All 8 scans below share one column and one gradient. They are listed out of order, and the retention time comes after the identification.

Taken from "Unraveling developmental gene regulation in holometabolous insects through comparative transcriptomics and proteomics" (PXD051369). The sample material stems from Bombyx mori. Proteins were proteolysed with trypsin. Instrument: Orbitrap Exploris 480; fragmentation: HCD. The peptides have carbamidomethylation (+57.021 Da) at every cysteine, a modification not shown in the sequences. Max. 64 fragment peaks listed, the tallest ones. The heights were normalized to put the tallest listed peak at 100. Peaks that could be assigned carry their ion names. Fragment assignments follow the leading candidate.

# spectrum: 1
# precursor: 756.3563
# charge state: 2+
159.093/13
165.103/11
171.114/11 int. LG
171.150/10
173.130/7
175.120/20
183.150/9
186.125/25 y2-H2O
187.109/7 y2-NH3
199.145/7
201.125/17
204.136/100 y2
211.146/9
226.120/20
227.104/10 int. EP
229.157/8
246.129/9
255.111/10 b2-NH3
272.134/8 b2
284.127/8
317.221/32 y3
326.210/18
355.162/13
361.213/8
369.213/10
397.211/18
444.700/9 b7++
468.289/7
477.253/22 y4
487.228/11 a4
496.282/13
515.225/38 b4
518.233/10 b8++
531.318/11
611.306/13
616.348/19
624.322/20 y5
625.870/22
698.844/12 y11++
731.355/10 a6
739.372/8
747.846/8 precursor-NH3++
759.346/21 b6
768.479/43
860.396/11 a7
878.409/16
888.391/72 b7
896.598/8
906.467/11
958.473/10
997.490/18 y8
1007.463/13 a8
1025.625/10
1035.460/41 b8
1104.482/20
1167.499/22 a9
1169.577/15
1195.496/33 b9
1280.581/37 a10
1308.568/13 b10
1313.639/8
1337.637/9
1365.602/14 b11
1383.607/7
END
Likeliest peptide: DRNEPFEFCLGK
Est. probability: 0.99
RT (min): 87.1

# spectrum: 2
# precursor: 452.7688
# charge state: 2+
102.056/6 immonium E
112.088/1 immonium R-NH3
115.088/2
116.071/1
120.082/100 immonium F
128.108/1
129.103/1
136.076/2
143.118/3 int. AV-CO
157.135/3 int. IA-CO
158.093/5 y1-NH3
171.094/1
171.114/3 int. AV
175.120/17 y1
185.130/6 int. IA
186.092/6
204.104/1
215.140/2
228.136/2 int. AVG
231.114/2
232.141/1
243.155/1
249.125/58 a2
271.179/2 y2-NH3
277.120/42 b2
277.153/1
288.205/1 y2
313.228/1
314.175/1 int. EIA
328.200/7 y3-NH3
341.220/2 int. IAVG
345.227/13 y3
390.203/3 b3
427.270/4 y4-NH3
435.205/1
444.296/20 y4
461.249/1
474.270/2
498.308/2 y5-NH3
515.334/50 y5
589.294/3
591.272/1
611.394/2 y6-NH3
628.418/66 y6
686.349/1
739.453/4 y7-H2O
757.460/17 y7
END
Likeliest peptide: FEIAVGLR
Est. probability: 0.99
RT (min): 88.4

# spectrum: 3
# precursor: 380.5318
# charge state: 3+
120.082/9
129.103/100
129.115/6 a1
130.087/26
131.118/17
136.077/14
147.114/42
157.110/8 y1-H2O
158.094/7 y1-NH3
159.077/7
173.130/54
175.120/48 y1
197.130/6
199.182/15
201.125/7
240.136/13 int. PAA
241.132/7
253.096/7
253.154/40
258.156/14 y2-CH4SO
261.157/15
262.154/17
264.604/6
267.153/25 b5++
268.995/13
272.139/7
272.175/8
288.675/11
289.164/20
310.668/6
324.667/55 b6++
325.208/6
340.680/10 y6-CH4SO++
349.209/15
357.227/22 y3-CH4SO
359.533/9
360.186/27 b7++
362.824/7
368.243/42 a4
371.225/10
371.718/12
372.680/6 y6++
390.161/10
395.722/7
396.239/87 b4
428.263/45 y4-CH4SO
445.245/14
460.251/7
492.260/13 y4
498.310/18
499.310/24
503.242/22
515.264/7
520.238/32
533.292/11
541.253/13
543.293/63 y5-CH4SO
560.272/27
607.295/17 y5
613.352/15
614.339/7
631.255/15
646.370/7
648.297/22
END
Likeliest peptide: RPAAHDAVM(+15.99)R
Est. probability: 0.99
RT (min): 14.9

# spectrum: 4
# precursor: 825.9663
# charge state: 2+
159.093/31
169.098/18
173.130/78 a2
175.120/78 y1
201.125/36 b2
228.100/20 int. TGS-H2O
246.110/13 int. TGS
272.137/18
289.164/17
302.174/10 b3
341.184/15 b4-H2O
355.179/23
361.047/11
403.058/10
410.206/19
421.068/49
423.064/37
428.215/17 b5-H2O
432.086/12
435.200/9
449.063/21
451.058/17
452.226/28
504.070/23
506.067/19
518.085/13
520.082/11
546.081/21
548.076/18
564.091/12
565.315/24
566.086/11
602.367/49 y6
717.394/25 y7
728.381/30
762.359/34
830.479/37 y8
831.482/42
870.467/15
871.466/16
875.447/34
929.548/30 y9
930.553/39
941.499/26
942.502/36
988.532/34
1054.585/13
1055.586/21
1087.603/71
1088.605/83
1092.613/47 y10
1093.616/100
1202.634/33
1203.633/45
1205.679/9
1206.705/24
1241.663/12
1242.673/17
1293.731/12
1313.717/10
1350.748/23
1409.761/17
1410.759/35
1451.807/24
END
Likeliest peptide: SITGSIYVIDGGSLLR
Est. probability: 0.90
RT (min): 107.9

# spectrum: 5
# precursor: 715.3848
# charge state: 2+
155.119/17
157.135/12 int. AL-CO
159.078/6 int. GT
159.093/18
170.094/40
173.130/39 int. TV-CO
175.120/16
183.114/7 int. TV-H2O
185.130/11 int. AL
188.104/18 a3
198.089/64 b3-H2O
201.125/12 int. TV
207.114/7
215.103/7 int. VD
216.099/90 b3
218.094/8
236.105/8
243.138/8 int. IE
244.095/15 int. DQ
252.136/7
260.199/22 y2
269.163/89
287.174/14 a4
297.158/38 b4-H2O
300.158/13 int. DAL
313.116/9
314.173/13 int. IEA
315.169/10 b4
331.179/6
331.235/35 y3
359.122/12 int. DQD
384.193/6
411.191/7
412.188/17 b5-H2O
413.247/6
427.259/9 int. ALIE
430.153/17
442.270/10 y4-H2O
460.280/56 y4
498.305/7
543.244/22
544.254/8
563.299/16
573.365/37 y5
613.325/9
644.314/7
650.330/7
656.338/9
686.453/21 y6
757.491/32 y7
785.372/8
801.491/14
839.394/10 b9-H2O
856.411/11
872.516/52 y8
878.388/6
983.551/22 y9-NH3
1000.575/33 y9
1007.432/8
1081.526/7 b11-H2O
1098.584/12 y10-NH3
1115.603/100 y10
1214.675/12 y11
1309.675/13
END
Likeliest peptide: GGTVDQDALIEALK
Est. probability: 0.99
RT (min): 95.4

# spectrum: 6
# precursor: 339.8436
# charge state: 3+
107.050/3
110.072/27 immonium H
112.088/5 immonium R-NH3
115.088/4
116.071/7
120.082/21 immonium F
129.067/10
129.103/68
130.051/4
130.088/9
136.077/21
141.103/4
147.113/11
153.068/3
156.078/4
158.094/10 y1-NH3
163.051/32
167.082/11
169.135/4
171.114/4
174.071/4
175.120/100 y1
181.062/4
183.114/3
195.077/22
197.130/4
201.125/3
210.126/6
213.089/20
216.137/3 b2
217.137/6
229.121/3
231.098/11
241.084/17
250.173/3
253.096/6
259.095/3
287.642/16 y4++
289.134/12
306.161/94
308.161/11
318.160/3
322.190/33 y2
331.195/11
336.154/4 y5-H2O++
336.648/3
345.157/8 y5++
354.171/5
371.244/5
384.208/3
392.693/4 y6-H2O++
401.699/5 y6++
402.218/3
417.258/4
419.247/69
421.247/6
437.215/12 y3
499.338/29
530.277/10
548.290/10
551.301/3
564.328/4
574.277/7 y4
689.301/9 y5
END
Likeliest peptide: SKLDHDFR
Est. probability: 0.98
RT (min): 30.6

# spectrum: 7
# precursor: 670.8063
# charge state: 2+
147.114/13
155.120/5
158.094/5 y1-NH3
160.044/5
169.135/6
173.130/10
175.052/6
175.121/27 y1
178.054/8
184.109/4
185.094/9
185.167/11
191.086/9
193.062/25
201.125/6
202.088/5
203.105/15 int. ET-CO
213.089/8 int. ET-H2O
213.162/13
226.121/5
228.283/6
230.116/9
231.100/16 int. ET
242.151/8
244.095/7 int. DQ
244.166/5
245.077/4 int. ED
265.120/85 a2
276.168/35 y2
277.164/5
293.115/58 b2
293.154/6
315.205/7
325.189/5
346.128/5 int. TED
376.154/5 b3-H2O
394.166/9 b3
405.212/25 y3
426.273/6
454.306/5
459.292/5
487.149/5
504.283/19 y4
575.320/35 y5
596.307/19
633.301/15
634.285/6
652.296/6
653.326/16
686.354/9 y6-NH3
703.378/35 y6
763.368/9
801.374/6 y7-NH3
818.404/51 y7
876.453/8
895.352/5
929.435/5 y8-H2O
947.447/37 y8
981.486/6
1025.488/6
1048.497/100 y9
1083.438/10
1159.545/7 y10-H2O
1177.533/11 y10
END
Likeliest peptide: YETEDQAVETR
Est. probability: 0.99
RT (min): 34.6

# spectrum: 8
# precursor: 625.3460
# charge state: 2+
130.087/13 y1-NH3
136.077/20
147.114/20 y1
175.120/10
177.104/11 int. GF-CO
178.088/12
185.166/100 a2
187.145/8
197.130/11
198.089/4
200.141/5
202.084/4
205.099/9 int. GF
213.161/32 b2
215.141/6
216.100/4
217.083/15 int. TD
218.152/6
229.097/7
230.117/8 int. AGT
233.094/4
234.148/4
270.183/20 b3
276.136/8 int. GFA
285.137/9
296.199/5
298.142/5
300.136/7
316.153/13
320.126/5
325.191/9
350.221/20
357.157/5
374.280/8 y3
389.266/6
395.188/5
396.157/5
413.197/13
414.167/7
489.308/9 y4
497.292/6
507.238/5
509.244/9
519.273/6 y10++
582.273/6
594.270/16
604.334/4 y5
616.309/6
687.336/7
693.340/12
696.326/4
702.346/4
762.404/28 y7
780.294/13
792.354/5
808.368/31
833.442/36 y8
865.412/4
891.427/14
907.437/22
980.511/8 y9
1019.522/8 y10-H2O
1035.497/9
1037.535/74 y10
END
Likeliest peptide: VIGFAGTDDKVK
Est. probability: 0.99
Probably co-isolated: LTQVDVSSNMR, charge 2, m/z 625.32; its peaks: 175.12 = y1 | 215.14 = b2 | 507.24 = y4 | 594.27 = y5 | 693.34 = y6 | 808.37 = y7 | 907.44 = y8 | 1035.50 = y9
RT (min): 51.9